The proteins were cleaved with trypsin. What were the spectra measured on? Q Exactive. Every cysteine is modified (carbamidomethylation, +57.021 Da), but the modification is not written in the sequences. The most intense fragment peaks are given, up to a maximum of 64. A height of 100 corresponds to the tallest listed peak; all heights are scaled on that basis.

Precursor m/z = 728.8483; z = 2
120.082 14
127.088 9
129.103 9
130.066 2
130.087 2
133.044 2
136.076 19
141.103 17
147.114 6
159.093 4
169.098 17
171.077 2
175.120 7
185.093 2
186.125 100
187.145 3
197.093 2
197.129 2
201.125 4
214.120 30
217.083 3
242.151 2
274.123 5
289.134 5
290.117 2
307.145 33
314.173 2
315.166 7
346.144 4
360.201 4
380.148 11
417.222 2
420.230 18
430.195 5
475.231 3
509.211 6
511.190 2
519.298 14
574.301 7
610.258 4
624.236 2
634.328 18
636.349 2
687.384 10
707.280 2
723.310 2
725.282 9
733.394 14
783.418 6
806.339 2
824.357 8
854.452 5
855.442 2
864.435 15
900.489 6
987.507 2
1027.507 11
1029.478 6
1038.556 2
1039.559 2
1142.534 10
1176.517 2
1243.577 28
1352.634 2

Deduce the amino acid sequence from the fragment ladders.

The 2+ precursor at m/z 728.8483 corresponds to a neutral mass of 1455.682 Da.

y series, read from the C-terminus, starting from water plus a proton (19.018):
y1 147.114: +128.096 = K
y2 307.145: +160.031 = C(+57.02)
y3 420.230: +113.085 = L/I
y4 519.298: +99.068 = V
y5 634.328: +115.030 = D
y6 733.394: +99.066 = V
y7 864.435: +131.041 = M
y8 1027.507: +163.072 = Y
y9 1142.534: +115.027 = D
y10 1243.577: +101.043 = T
Beyond the last y ion, up to the whole peptide (MH+): 213.11 = maybe G + R, or N + V; order not shown

The b ladder begins at 1.007 (a proton) and is read from the N-terminus:
b2 214.120: +213.113 = maybe G + R, or N + V; order not shown
b3 315.166: +101.046 = T
b4 430.195: +115.029 = D

Combined: <213.113>TDYMVDVLCK. These steps give only the mass of each gap. L = Leu or Ile.

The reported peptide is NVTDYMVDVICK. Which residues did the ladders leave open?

213.113: NV, 213.111 by calculation
The peptide's calculated mass is 1455.674 Da.

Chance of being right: 0.99
What each peak is: 147.114 y(1), 307.145 y(2), 420.230 y(3), 519.298 y(4), 634.328 y(5), 733.394 y(6), 864.435 y(7), 1027.507 y(8), 1142.534 y(9), 1243.577 y(10), 214.120 b(2), 315.166 b(3), 430.195 b(4), 129.103 y(1)-H2O, 130.087 y(1)-NH3, 289.134 y(2)-H2O, 290.117 y(2)-NH3, 197.093 b(2)-NH3, 707.280 b(6)-NH3, 806.339 b(7)-NH3, 186.125 a(2), 201.125 internal-VT, 217.083 internal-TD, 274.123 internal-IC, 314.173 internal-VDV, 346.144 internal-MVD, 380.148 internal-TDY, 509.211 internal-DYMV, 511.190 internal-TDYM, 133.044 imm(C(cam)), 136.076 imm(Y)